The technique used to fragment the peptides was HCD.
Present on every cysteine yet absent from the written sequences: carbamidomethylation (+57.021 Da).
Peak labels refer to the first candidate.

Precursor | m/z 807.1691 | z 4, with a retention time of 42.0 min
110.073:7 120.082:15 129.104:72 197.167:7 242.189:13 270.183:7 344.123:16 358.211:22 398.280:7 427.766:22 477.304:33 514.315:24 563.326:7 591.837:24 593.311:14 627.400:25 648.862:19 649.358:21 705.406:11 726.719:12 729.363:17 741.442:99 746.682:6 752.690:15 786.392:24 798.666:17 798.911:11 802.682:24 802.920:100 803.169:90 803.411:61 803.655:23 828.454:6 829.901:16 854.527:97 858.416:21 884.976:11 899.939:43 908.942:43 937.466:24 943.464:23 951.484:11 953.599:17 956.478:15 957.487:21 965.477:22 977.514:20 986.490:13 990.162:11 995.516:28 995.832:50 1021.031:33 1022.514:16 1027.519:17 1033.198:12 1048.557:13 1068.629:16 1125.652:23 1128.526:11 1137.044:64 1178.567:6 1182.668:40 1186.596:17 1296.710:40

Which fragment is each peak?
* 358.211 = y3 +PNK
* 514.315 = y4 +R
* 627.400 = y5 +L
* 741.442 = y6 +N
* 854.527 = y7 +I
* 427.766 = y7^2+
* 953.599 = y8 +V
* 477.304 = y8^2+
* 1068.629 = y9 +D
* 1125.652 = y10 +G
* 563.326 = y10^2+
* 1182.668 = y11 +G
* 591.837 = y11^2+
* 1296.710 = y12 +N
* 648.862 = y12^2+
* 705.406 = y13^2+ +L
* 884.976 = y17^2+
* 977.514 = y19^2+ +GQ
* 1021.031 = y20^2+ +S
* 726.719 = y21^3+ +H
* 943.464 = y28^3+
* 995.516 = y30^3+ +GV
* 1033.198 = y31^3+ +I
* 242.189 = b2 +KI
* 398.280 = b4 +GV
* 1048.557 = b11
* 593.311 = b12^2+ +H
* 729.363 = b15^2+ +SGQ
* 786.392 = b16^2+ +N
* 829.901 = b17^2+ +S
* 858.416 = b18^2+ +G
* 908.942 = b19^2+ +T
* 965.477 = b20^2+ +L
* 1022.514 = b21^2+ +N
* 1137.044 = b24^2+ +GGD
* 1186.596 = b25^2+ +V
* 129.104 = y1-H2O
* 899.939 = b19-H2O^2+
* 956.478 = b20-H2O^2+
* 1128.526 = b24-NH3^2+
* 802.682 = parent-H2O^4+
* 802.920 = parent-NH3^4+
* 270.183 = IGV internal
* 344.123 = NGGD internal
* 110.073 = immonium H
* 120.082 = immonium F
* 649.358 = y12^2+ iso1
* 803.169 = parent-NH3^4+ iso1

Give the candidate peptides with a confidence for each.
KIGVFNTSGGSHSGQNSGTLNGGDVINLRPNK
Probability correct: 99%

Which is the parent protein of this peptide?
Ras-related protein Rab-23 (RAB23, Q9ULC3), residues 190 to 221.

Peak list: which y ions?
y3, y4, y5, y6, y7, y8, y9, y10, y11, y12, y13, y17, y19, y20, y21, y28, y30 and y31.

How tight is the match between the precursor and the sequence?
The calculated m/z is 807.1644, so the error is +5.8 ppm.